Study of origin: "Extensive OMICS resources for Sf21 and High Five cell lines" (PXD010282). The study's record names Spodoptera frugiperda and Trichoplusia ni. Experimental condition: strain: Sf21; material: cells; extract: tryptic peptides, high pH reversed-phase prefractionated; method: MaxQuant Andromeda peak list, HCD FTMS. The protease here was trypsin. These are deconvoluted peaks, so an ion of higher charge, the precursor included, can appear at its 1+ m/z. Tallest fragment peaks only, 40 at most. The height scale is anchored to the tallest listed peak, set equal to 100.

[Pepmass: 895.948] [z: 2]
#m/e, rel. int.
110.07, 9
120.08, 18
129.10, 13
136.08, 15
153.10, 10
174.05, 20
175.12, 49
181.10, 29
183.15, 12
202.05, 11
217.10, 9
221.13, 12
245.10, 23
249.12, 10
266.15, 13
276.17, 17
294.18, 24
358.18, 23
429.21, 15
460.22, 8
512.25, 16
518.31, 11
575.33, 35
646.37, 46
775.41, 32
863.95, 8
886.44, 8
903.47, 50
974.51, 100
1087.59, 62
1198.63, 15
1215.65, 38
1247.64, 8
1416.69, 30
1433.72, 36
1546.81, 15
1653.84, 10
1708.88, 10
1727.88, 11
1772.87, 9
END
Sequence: M(ox)PLW(diox)QLAQEAGPFVR
ID confidence: 85%
Alternatives: MP(ox)LW(diox)QLAQEAGPFVR - 5%
The site of the modification is ambiguous.
Theoretical neutral mass: 1789.8821 Da
Intensity explained: 79%
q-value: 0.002
Residues whose order the peaks leave open: M1-P2, P12-V14
Fragment assignments for the leading candidate: 175.12 (y1); 518.31 (y4); 575.33 (y5); 646.37 (y6); 775.41 (y7); 903.47 (y8); 974.51 (y9); 1087.59 (y10); 1215.65 (y11); 1433.72 (y12); 1546.81 (y13); 245.10 (b2); 358.18 (b3); 886.44 (y8-NH3); 1198.63 (y11-NH3); 1416.69 (y12-NH3); 181.10 (b2-CH4SO); 294.18 (b3-CH4SO); 512.25 (b4-CH4SO); 217.10 (a2); 863.95 (precursor-CH4SO²⁺); 429.21 (int PLW(diox)); 460.22 (int LW(diox)Q); 120.08 (F immonium)